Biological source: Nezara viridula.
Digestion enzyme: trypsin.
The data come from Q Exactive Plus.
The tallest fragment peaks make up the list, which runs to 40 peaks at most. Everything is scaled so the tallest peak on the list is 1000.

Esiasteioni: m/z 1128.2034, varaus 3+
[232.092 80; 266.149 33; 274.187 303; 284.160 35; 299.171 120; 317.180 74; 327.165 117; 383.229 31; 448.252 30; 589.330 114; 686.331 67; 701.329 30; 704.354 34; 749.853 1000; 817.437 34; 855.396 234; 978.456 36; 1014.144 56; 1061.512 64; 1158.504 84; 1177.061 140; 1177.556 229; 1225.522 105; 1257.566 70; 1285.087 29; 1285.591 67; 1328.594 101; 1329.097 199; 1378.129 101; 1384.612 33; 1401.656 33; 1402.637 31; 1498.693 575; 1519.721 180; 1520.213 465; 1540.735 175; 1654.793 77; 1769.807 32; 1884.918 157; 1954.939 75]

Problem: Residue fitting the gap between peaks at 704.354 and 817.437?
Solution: The gap equals 113.083 and corresponds to leucine or isoleucine (L/I), which has a residue mass of 113.084.

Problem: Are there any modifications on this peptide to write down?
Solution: Negative.

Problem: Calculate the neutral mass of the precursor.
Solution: 3381.588 Da [(m/z − 1.00728) × 3].

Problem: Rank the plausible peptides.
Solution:
1. GSSLPSVVSSEPWDGKDGVPPQDEDIDLSDVR (0.99)

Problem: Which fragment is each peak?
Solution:
274.187 → y2
589.330 → y5
704.354 → y6
817.437 → y7
1061.512 → y9
1401.656 → y12
701.329 → y12 2+
1498.693 → y13
749.853 → y13 2+
1654.793 → y15
1769.807 → y16
1954.939 → y18
1177.061 → y21 2+
1285.087 → y23 2+
1328.594 → y24 2+
1378.129 → y25 2+
1519.721 → y28 2+
232.092 → b3
1884.918 → b19
1384.612 → y12-NH3
327.165 → b4-H2O
266.149 → int(PSV-H2O)
284.160 → int(PSV)
383.229 → int(PSVV)
1177.556 → y21 2+ isotope
1285.591 → y23 2+ isotope
1329.097 → y24 2+ isotope
1520.213 → y28 2+ isotope